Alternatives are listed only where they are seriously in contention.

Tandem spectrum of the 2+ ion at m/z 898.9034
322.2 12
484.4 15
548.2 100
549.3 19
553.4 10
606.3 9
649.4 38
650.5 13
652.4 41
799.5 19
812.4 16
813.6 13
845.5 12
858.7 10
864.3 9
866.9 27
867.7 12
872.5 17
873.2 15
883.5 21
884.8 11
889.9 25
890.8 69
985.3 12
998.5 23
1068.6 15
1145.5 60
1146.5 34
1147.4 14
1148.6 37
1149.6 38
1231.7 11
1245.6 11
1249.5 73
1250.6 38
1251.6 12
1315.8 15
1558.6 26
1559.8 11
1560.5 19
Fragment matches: {"y4": 548.2, "b11": 1249.5, "prec-NH3²⁺": 890.8, "y9": 1145.5, "b6": 652.4, "y5": 649.4, "b11+i": 1250.6, "b10": 1148.6, "y9+i": 1146.5, "y13": 1558.6, "prec-H2O²⁺": 889.9, "y8": 998.5, "y7": 883.5, "b7": 799.5, "y4+i": 549.3, "y6": 812.4, "y11": 1315.8, "y5+i": 650.5, "y2": 322.2, "b9": 985.3, "b11-H2O": 1231.7, "y13+i": 1559.8, "b5": 553.4}
What it could be:
1. THNQ[Deamidated]AVFDAYTPEM[Oxidation]R: possible, 50%
2. THN[Deamidated]QAVFDAYTPEM[Oxidation]R: possible, 45%
Observed mass: 1795.792 Da

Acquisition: The peptides come from proteins digested with trypsin. Tandem mass spectra were obtained by CID. Fragments were measured at unit resolution, so match them within 0.5 m/z.